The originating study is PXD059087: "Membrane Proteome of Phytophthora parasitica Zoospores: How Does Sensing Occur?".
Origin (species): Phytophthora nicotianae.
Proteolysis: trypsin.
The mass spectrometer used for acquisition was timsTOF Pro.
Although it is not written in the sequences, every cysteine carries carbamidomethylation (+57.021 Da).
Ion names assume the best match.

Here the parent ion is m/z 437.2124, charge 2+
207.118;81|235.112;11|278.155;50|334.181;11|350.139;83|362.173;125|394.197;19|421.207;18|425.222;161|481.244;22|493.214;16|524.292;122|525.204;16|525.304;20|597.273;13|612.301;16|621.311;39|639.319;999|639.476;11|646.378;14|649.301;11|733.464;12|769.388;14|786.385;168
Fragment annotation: 278.155 [y2]; 425.222 [y3]; 524.292 [y4]; 639.319 [y5]; 786.385 [y6]; 235.112 [b2]; 350.139 [b3]; 621.311 [y5-18]; 362.173 [int. FDV]; 493.214 [int. DVFM]
ID: SFDVFMK
Assignment confidence: 99%
Runners-up: none found
Mods: none
Chemical formula: C41H60N8O11S
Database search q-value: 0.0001